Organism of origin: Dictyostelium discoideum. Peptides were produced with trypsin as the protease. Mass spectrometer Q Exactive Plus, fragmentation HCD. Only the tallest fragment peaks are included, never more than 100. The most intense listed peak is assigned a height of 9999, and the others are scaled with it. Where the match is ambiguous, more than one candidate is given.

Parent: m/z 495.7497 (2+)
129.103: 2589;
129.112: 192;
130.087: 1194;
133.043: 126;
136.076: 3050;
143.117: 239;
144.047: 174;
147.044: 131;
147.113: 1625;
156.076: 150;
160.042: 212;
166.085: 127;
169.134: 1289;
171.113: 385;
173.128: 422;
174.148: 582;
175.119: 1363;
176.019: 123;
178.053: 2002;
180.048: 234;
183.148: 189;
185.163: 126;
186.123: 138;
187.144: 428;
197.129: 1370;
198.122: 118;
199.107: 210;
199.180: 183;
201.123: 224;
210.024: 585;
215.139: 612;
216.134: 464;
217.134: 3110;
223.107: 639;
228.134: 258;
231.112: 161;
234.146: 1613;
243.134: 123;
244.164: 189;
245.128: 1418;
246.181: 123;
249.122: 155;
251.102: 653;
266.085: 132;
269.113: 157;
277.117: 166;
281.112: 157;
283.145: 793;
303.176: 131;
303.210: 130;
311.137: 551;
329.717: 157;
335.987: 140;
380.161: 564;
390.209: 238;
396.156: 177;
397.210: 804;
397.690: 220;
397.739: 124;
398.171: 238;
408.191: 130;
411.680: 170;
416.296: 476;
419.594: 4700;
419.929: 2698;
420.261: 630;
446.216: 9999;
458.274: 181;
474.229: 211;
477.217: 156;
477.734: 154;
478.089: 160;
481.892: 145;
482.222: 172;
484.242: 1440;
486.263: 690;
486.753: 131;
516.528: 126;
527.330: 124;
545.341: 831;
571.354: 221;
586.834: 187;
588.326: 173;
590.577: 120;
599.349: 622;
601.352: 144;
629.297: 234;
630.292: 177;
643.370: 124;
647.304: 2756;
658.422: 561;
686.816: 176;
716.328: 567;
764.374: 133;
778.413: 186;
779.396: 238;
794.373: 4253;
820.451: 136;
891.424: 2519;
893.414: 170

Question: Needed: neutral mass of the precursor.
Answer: Applying (m/z − 1.00728) × 2 yields 989.485 Da.

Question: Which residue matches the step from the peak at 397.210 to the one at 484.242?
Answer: Observed difference: 87.032. Matching residue: serine (S). Residue mass: 87.032.

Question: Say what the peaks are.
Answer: 147.11 = y1+, 234.15 = y2+, 397.21 = y3+, 484.24 = y4+, 647.30 = y5+, 794.37 = y6+, 397.69 = y6++, 891.42 = y7+, 446.22 = y7++, 197.13 = b2+, 129.10 = y1-H2O+, 130.09 = y1-NH3+, 216.13 = y2-H2O+, 629.30 = y5-H2O+, 169.13 = a2+, 217.13 = internal PF-CO, 223.11 = internal YS-CO, 245.13 = internal PF, 251.10 = internal YS, 283.15 = internal FY-CO, 311.14 = internal FY, 380.16 = internal FYS-H2O, 398.17 = internal FYS, 408.19 = internal PFY, 136.08 = Y immonium

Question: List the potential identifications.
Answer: VPFYSYSK (prob. 99%)

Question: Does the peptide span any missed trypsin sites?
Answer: None were missed.

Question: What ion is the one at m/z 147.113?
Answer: Ion y1+ is the peak at m/z 147.113: the last residue (K), charge 1+.